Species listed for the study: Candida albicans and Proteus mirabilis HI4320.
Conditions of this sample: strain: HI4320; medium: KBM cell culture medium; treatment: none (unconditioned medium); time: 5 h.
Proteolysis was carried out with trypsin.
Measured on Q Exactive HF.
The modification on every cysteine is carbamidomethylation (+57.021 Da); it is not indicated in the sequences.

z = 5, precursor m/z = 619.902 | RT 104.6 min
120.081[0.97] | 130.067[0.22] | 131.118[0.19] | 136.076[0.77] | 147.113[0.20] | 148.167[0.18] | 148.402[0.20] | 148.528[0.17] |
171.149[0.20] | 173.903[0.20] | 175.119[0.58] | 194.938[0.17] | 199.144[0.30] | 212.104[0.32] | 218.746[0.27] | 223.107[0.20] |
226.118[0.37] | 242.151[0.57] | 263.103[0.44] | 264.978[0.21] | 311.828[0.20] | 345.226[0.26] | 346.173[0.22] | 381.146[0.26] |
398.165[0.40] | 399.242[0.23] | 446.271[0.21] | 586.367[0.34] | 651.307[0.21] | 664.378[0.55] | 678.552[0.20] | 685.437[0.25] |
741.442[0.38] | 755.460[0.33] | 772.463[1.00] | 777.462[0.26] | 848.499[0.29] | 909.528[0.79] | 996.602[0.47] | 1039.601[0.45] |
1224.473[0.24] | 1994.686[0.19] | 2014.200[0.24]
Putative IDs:
  FDHGTM[Oxidation]FYHAPNEGLIDPQHSVQIGIR (confidence 90%)
Modifications: oxidation on M6; Chemical formula: C138H203N39O41S; Monoisotopic mass: 3094.4719 Da; Intensity explained: 39%; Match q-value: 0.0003; From protein: Agmatinase (speB, B4F1A3); Protein positions: 163-189; Species: Proteus mirabilis; Neutral mass: 3094.474 Da; Residues the ladder does not order: F1-D2, H3-Q19, Q23-I24, G25-I26
Peak labels:
  120.081 immonium F
  136.076 immonium Y
  175.119 y1
  263.103 b2
  345.226 y3
  398.165 PNEG internal
  586.367 y5
  685.437 y6
  772.463 y7
  909.528 y8